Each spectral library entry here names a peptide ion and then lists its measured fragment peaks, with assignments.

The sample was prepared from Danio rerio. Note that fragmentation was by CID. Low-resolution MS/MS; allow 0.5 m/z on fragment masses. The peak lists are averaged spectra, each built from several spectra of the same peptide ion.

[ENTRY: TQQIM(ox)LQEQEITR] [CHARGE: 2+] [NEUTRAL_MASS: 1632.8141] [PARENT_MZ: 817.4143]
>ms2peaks
mz 775.40 abund 1.000 [y6]
mz 809.00 abund 0.606
mz 1016.60 abund 0.578 [y8]
mz 646.40 abund 0.542 [y5]
mz 789.40 abund 0.534
mz 886.40 abund 0.448
mz 808.40 abund 0.446 [prec-H2O++]
mz 1163.80 abund 0.435 [y9]
mz 903.60 abund 0.433 [y7]
mz 809.40 abund 0.426
mz 793.60 abund 0.414
mz 702.80 abund 0.406
mz 624.20 abund 0.405
mz 776.60 abund 0.396 [y6 isotope]
mz 734.00 abund 0.385
mz 778.40 abund 0.372
mz 389.40 abund 0.360 [y3]
mz 1116.60 abund 0.358 [b9]
mz 771.80 abund 0.348
mz 662.00 abund 0.347
mz 786.00 abund 0.343
mz 694.40 abund 0.333
mz 729.60 abund 0.333
mz 860.60 abund 0.326
mz 704.00 abund 0.326
mz 766.00 abund 0.326
mz 763.20 abund 0.325
mz 786.40 abund 0.321
mz 806.40 abund 0.321
mz 663.00 abund 0.315
mz 759.00 abund 0.313
mz 686.00 abund 0.312
mz 1164.60 abund 0.308
mz 518.20 abund 0.306 [y4]
mz 749.00 abund 0.299
mz 880.20 abund 0.294
mz 799.60 abund 0.286
mz 1229.60 abund 0.283
mz 774.80 abund 0.280
mz 988.60 abund 0.277 [b8]
mz 728.80 abund 0.275
mz 1277.80 abund 0.273
mz 810.00 abund 0.273
mz 659.80 abund 0.272
mz 806.80 abund 0.271
mz 1017.80 abund 0.267
mz 750.00 abund 0.264
mz 1358.80 abund 0.264 [b11]
mz 742.20 abund 0.264
mz 731.60 abund 0.260 [b6]
mz 1406.80 abund 0.259
mz 1276.80 abund 0.258 [y10]
mz 647.40 abund 0.257 [y5 isotope]
mz 374.20 abund 0.256
mz 703.20 abund 0.256
mz 784.80 abund 0.255
mz 904.40 abund 0.250 [y7 isotope]
mz 694.00 abund 0.250
mz 651.00 abund 0.245
mz 1052.80 abund 0.244
mz 726.20 abund 0.244
mz 777.60 abund 0.238
mz 758.40 abund 0.236
mz 757.80 abund 0.236
mz 811.00 abund 0.231
mz 1245.60 abund 0.229 [b10]
mz 746.80 abund 0.222
mz 1165.60 abund 0.221
mz 801.00 abund 0.221
mz 845.20 abund 0.217
mz 1099.40 abund 0.216
mz 781.80 abund 0.215
mz 782.60 abund 0.215
mz 1460.80 abund 0.214
mz 1030.00 abund 0.212
mz 843.40 abund 0.205
mz 899.20 abund 0.204
mz 769.60 abund 0.197
mz 752.60 abund 0.196
mz 559.20 abund 0.189
mz 1405.00 abund 0.189
mz 905.60 abund 0.188
mz 799.20 abund 0.187
mz 1081.60 abund 0.186
mz 600.40 abund 0.184 [b5-H2O]
mz 756.60 abund 0.183
mz 781.00 abund 0.180
mz 454.40 abund 0.179 [b4-NH3]
mz 1278.80 abund 0.178
mz 730.40 abund 0.176
mz 741.40 abund 0.176
mz 797.60 abund 0.176
mz 457.20 abund 0.175
mz 824.80 abund 0.173
mz 971.40 abund 0.171
mz 1165.20 abund 0.169
mz 622.40 abund 0.169
mz 713.60 abund 0.168
mz 1146.60 abund 0.167 [y9-NH3]
mz 859.40 abund 0.167 [b7]
//
Match confidence: 99%

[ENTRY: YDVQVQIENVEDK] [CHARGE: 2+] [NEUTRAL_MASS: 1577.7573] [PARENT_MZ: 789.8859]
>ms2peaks
mz 974.60 abund 1.000 [y8]
mz 846.40 abund 0.930 [y7]
mz 733.40 abund 0.805 [y6]
mz 975.40 abund 0.585
mz 957.40 abund 0.533 [b8-H2O or y8-NH3]
mz 1073.40 abund 0.527 [y9]
mz 780.80 abund 0.513 [prec-H2O++]
mz 605.40 abund 0.452 [b5]
mz 1074.60 abund 0.439 [y9 isotope]
mz 734.40 abund 0.425 [y6 isotope]
mz 604.20 abund 0.384 [y5]
mz 847.40 abund 0.364 [y7 isotope]
mz 781.80 abund 0.321
mz 373.20 abund 0.315
mz 958.40 abund 0.310
mz 779.40 abund 0.304
mz 781.20 abund 0.281
mz 732.80 abund 0.275
mz 780.40 abund 0.255
mz 716.40 abund 0.225
mz 1202.60 abund 0.224
mz 976.40 abund 0.209
mz 650.80 abund 0.208 [y11++]
mz 1075.60 abund 0.203
mz 391.00 abund 0.200 [y3]
mz 1188.60 abund 0.200 [b10]
mz 746.80 abund 0.200
mz 606.20 abund 0.195
mz 506.20 abund 0.194 [b4]
mz 262.00 abund 0.186 [y2]
mz 1189.60 abund 0.186 [b10 isotope]
mz 956.60 abund 0.183
mz 857.40 abund 0.178
mz 715.40 abund 0.175 [b6-H2O or y6-H2O]
mz 783.00 abund 0.171
mz 729.60 abund 0.170
mz 489.20 abund 0.169 [b4-NH3]
mz 1201.60 abund 0.166 [y10]
mz 848.40 abund 0.163
mz 959.40 abund 0.158
mz 959.00 abund 0.156
mz 705.20 abund 0.149
mz 588.40 abund 0.148
mz 490.20 abund 0.148
mz 730.00 abund 0.145
mz 719.40 abund 0.140
mz 782.40 abund 0.137
mz 717.40 abund 0.137
mz 830.40 abund 0.137
mz 587.40 abund 0.136
mz 700.00 abund 0.135
mz 828.40 abund 0.135 [b7-H2O or y7-H2O]
mz 862.60 abund 0.133
mz 724.20 abund 0.130
mz 731.40 abund 0.128
mz 378.20 abund 0.128 [b3]
mz 1089.40 abund 0.127 [b9]
mz 1203.20 abund 0.125
mz 560.20 abund 0.124
mz 770.20 abund 0.123
mz 1154.40 abund 0.120
mz 735.20 abund 0.117
mz 766.60 abund 0.117
mz 769.80 abund 0.117
mz 1185.60 abund 0.115
mz 1300.60 abund 0.113 [y11]
mz 592.80 abund 0.112
mz 651.40 abund 0.110
mz 772.80 abund 0.110
mz 960.40 abund 0.110
mz 1184.60 abund 0.109 [y10-NH3]
mz 577.40 abund 0.106
mz 461.20 abund 0.099
mz 453.20 abund 0.099
mz 1318.60 abund 0.095
mz 772.40 abund 0.091
mz 829.40 abund 0.089
mz 279.00 abund 0.089 [b2]
mz 508.20 abund 0.087
mz 977.20 abund 0.087
mz 1056.60 abund 0.083
mz 228.00 abund 0.083
mz 1174.40 abund 0.079
mz 568.40 abund 0.078
mz 652.20 abund 0.076
mz 1072.60 abund 0.075 [b9-NH3]
mz 959.80 abund 0.073
mz 910.40 abund 0.072
mz 1090.60 abund 0.070 [b9 isotope]
mz 585.00 abund 0.067
mz 542.20 abund 0.060
mz 360.20 abund 0.060 [b3-H2O]
mz 332.00 abund 0.057
mz 673.40 abund 0.054
mz 973.40 abund 0.051
//
Match confidence: 99%

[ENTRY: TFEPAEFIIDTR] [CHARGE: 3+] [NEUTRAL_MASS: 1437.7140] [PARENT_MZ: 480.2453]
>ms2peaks
mz 504.40 abund 1.000 [y4]
mz 468.20 abund 0.808 [b8++]
mz 468.80 abund 0.578
mz 391.20 abund 0.560 [y3]
mz 822.40 abund 0.486 [b7]
mz 524.80 abund 0.430 [b9++]
mz 505.40 abund 0.286 [y4 isotope]
mz 474.20 abund 0.259
mz 823.40 abund 0.252 [b7 isotope]
mz 675.40 abund 0.245 [b6]
mz 469.60 abund 0.229
mz 525.20 abund 0.229
mz 252.60 abund 0.228
mz 475.60 abund 0.210
mz 935.60 abund 0.205 [b8]
mz 472.60 abund 0.199
mz 457.80 abund 0.190
mz 276.00 abund 0.176
mz 475.20 abund 0.164
mz 309.20 abund 0.159
mz 382.80 abund 0.158 [y6++]
mz 463.80 abund 0.155
mz 454.20 abund 0.153
mz 617.40 abund 0.143 [y5]
mz 465.60 abund 0.141
mz 392.20 abund 0.137 [y3 isotope]
mz 473.00 abund 0.129
mz 467.20 abund 0.124
mz 462.20 abund 0.122
mz 525.80 abund 0.121
mz 506.60 abund 0.119
mz 438.00 abund 0.113
mz 472.20 abund 0.112
mz 471.40 abund 0.108
mz 456.40 abund 0.108
mz 546.20 abund 0.104 [b5]
mz 824.40 abund 0.102
mz 453.00 abund 0.101
mz 459.60 abund 0.101
mz 676.40 abund 0.101
mz 450.40 abund 0.100
mz 321.80 abund 0.100
mz 471.00 abund 0.100
mz 411.80 abund 0.098 [b7++]
mz 462.60 abund 0.096
mz 460.80 abund 0.093
mz 412.20 abund 0.091
mz 445.60 abund 0.090
mz 595.60 abund 0.090
mz 253.00 abund 0.090
mz 463.40 abund 0.090
mz 616.80 abund 0.088
mz 252.00 abund 0.086
mz 461.80 abund 0.085
mz 220.80 abund 0.084
mz 440.20 abund 0.084
mz 489.00 abund 0.084
mz 373.60 abund 0.083
mz 659.40 abund 0.083
mz 583.20 abund 0.083
mz 936.40 abund 0.082 [b8 isotope]
mz 518.20 abund 0.081
mz 632.80 abund 0.080
mz 383.20 abund 0.078
mz 687.20 abund 0.077
mz 309.60 abund 0.077
mz 458.40 abund 0.073
mz 458.80 abund 0.070
mz 253.40 abund 0.070
mz 497.20 abund 0.069
mz 539.80 abund 0.069
mz 454.80 abund 0.068
mz 618.40 abund 0.068 [y5 isotope]
mz 676.00 abund 0.067
mz 600.60 abund 0.067
mz 277.00 abund 0.065
mz 596.40 abund 0.063
mz 277.80 abund 0.062
mz 937.60 abund 0.062
mz 522.40 abund 0.061
mz 464.60 abund 0.060
mz 437.20 abund 0.059
mz 446.20 abund 0.059
mz 531.20 abund 0.058
mz 441.00 abund 0.057
mz 233.20 abund 0.056
mz 455.20 abund 0.056
mz 486.40 abund 0.056 [y4-H2O]
mz 447.40 abund 0.055
mz 487.20 abund 0.054
mz 657.40 abund 0.053
mz 378.20 abund 0.053 [b3]
mz 299.20 abund 0.052
mz 383.80 abund 0.051
mz 490.20 abund 0.051
mz 509.00 abund 0.049
mz 453.60 abund 0.049
mz 326.80 abund 0.048
mz 459.20 abund 0.048
mz 443.40 abund 0.047
//
Match confidence: 99%

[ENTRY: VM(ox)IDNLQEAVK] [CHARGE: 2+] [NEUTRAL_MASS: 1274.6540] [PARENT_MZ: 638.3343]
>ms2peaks
mz 1029.60 abund 1.000 [y9]
mz 1030.60 abund 0.587 [y9 isotope]
mz 1028.40 abund 0.564
mz 916.40 abund 0.465 [y8]
mz 606.40 abund 0.257
mz 917.40 abund 0.242 [y8 isotope]
mz 1129.60 abund 0.239 [b10]
mz 801.40 abund 0.225 [y7]
mz 606.80 abund 0.220
mz 574.40 abund 0.207 [y5]
mz 605.20 abund 0.191
mz 1031.60 abund 0.191
mz 446.20 abund 0.186 [y4]
mz 247.00 abund 0.179 [b2]
mz 629.80 abund 0.163
mz 1130.60 abund 0.140 [b10 isotope]
mz 687.40 abund 0.126 [y6]
mz 589.20 abund 0.110 [b5]
mz 1112.60 abund 0.109 [b10-NH3]
mz 588.80 abund 0.106 [y10++]
mz 360.20 abund 0.103 [b3]
mz 802.40 abund 0.101 [y7 isotope]
mz 629.40 abund 0.093 [prec-H2O++]
mz 229.80 abund 0.089
mz 607.40 abund 0.089
mz 685.40 abund 0.086 [b6-NH3]
mz 475.20 abund 0.082 [b4]
mz 630.20 abund 0.082
mz 317.20 abund 0.076 [y3]
mz 918.40 abund 0.075
mz 630.80 abund 0.074
mz 813.40 abund 0.074 [b7-NH3]
mz 1013.40 abund 0.070 [b9-NH3]
mz 557.20 abund 0.068
mz 572.20 abund 0.066 [b5-NH3]
mz 575.40 abund 0.066 [y5 isotope]
mz 702.40 abund 0.066 [b6]
mz 942.40 abund 0.063 [b8-NH3]
mz 1113.60 abund 0.061 [b10-NH3 isotope]
mz 597.80 abund 0.060
mz 1032.40 abund 0.057
mz 1131.60 abund 0.056
mz 589.80 abund 0.055
mz 631.60 abund 0.054
mz 621.20 abund 0.053
mz 447.20 abund 0.053
mz 428.20 abund 0.053 [y4-H2O]
mz 688.40 abund 0.052 [y6 isotope]
mz 1014.40 abund 0.050 [b9-NH3 isotope]
mz 515.80 abund 0.050
mz 830.40 abund 0.049 [b7]
mz 1012.60 abund 0.048
mz 607.80 abund 0.048
mz 360.80 abund 0.048
mz 622.20 abund 0.048
mz 1114.60 abund 0.047
mz 590.40 abund 0.047
mz 1111.60 abund 0.047 [b10-H2O]
mz 814.40 abund 0.047 [b7-NH3 isotope]
mz 556.40 abund 0.047
mz 657.40 abund 0.047
mz 1065.60 abund 0.045
mz 803.40 abund 0.045
mz 686.40 abund 0.045 [b6-NH3 isotope]
mz 544.20 abund 0.044
mz 247.80 abund 0.044
mz 580.40 abund 0.044
mz 959.40 abund 0.044 [b8]
mz 296.00 abund 0.044
mz 573.20 abund 0.043
mz 246.00 abund 0.043
mz 1011.40 abund 0.042
mz 476.20 abund 0.042
mz 689.40 abund 0.041
mz 703.40 abund 0.040
mz 1132.60 abund 0.040
mz 558.20 abund 0.040
mz 1033.60 abund 0.037
mz 943.40 abund 0.037 [b8-NH3 isotope]
mz 361.20 abund 0.036
mz 604.20 abund 0.036
mz 919.40 abund 0.034
mz 1095.60 abund 0.032
//
Match confidence: 99%